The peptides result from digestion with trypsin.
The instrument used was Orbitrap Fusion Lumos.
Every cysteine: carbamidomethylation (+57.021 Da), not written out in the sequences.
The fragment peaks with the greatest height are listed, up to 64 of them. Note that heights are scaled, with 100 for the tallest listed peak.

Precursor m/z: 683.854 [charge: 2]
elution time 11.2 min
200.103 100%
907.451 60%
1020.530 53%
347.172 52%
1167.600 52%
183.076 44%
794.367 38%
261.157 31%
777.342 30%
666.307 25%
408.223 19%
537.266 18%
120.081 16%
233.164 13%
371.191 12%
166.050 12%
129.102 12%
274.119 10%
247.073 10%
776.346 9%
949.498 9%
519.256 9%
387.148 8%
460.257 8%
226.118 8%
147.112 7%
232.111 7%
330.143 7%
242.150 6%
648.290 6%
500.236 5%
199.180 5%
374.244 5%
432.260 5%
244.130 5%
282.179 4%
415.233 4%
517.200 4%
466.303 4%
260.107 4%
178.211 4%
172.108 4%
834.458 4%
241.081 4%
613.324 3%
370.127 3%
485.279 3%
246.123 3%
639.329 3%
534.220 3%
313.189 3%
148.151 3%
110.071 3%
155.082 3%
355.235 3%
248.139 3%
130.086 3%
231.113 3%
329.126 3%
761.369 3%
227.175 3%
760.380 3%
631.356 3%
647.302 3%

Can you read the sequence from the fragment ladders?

The 2+ precursor at m/z 683.854 corresponds to a neutral mass of 1365.693 Da.

y series, reading in from the C-terminus, initial value water plus a proton (19.018):
y1 147.112: +128.094 = K
y2 261.157: +114.045 = N
y3 408.223: +147.066 = F
y4 537.266: +129.043 = E
y5 666.307: +129.041 = E
y6 794.367: +128.060 = Q
y7 907.451: +113.084 = L/I
y8 1020.530: +113.079 = L/I
y9 1167.600: +147.070 = F
The gap from the last y ion to the whole peptide (MH+) is 199.10, which corresponds to a gap that may be A + Q (this step gives no order)

For the b series, read from the N-terminus and start from a proton (1.007):
b2 200.103: +199.096 = a gap that may be A + Q (this step gives no order)
b3 347.172: +147.069 = F
b4 460.257: +113.085 = L/I

Sequence with mass gaps: (199.096 Da)FLLQEEFNK. L is written for L/I.

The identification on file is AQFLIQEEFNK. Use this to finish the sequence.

199.096: AQ, 199.096 by calculation
Calculated mass 1365.693 Da; observed 1365.693 Da.

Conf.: 0.99
Fragment assignments: F immonium 120.081; y1-H2O 129.102; y1-NH3 130.086; y1 147.112; a2 172.108; b2-NH3 183.076; internal-LI-CO 199.180; b2 200.103; internal-LI 227.175; internal-IQ 242.150; y2-NH3 244.130; y2 261.157; b3-NH3 330.143; b3 347.172; internal-LIQ 355.235; internal-IQE 371.191; internal-FLI 374.244; internal-QEE 387.148; y3 408.223; a4 432.260; b4 460.257; internal-IQEE 500.236; y4-H2O 519.256; internal-QEEF 534.220; y4 537.266; y10-H2O++ 639.329; y5-H2O 648.290; y5 666.307; y6-H2O 776.346; y6-NH3 777.342; y6 794.367; y7 907.451; y8 1020.530; y9 1167.600